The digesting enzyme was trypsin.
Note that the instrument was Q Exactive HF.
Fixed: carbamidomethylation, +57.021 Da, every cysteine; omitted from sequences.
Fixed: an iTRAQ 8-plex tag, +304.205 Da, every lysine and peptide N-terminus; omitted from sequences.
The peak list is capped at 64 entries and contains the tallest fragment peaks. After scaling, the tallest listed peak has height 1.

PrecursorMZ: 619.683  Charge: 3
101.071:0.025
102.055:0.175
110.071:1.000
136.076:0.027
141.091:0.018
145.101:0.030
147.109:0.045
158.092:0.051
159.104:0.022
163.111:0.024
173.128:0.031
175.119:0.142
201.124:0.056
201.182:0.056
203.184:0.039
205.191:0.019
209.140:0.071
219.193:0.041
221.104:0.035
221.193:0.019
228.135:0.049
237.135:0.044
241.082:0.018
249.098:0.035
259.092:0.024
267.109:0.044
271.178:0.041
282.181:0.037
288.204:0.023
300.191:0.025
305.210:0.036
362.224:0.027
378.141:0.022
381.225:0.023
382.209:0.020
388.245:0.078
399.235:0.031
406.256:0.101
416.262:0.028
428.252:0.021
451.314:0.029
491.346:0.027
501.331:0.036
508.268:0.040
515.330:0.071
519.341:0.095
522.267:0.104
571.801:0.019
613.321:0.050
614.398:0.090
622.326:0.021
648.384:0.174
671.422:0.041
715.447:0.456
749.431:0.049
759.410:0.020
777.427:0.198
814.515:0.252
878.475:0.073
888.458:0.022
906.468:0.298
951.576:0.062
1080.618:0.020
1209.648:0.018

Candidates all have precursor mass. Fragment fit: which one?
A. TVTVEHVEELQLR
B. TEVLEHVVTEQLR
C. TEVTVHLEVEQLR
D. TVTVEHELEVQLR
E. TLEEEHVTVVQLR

Option E, TLEEEHVTVVQLR. The matched b and y ions number 4 for A, 4 for B, 4 for C, 5 for D and 18 for E.

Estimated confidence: confident, 99%
Fragment assignments:
imm. Q 101.071
imm. E 102.055
imm. H 110.071
y1-NH3 158.092
int VT-CO 173.128
y1 175.119
int VT 201.124
int HV-CO 209.140
int VQ 228.135
int HV 237.135
int EE-H2O 241.082
int EH-H2O 249.098
int EE 259.092
int EH 267.109
y2-NH3 271.178
int VTV-H2O 282.181
y2 288.204
int VTV 300.191
cleaved tag 305.210
y3-NH3 399.235
b1 406.256
y3 416.262
int TVVQ 428.252
a2 491.346
b2-H2O 501.331
y4 515.330
b2 519.341
b6++ 522.267
b7++ 571.801
b8-H2O++ 613.321
y5 614.398
b8++ 622.326
b3 648.384
y6 715.447
a4 749.431
b4-H2O 759.410
b4 777.427
y7 814.515
a5 878.475
b5-H2O 888.458
b5 906.468
y8 951.576
y9 1080.618
y10 1209.648